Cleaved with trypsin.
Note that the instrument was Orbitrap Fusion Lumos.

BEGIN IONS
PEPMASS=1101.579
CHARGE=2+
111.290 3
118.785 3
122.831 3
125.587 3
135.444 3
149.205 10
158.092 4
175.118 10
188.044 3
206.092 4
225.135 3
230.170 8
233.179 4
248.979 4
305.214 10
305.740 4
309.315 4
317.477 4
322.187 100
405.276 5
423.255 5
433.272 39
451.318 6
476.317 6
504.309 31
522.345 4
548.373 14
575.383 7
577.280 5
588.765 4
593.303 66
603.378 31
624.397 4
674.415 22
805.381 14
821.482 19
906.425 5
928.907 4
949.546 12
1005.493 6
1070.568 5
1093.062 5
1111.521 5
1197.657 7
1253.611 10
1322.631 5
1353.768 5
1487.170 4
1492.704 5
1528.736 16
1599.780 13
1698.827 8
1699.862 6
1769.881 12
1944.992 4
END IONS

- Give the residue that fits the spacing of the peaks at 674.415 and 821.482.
  The match is phenylalanine (F): gap 147.067, residue mass 147.068.

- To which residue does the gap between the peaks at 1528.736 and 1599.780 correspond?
  The spacing of 71.044 matches alanine (A), whose residue mass is 71.037.

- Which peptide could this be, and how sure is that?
  (tmtpro)-QAVAFQFTVTPDGVDFR
P(correct): 0.99

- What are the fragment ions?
  - y2, 322.187
- y5, 593.303
- b1, 433.272
- b3, 603.378
- b2, 504.309
- b4, 674.415
- b5, 821.482
- y13, 1528.736
- y7, 805.381
- y14, 1599.780
- b6, 949.546
- y16, 1769.881
- y11, 1253.611
- tag ion, 305.214
- y1, 175.118
- b8, 1197.657
- a3, 575.383
- y9, 1005.493
- a2, 476.317
- a1, 405.276
- y8, 906.425
- prec-NH3(2+), 1093.062
- y1-NH3, 158.092

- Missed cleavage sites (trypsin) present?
  Missed sites: 0.

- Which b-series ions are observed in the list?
  b1, b2, b3, b4, b5, b6 and b8.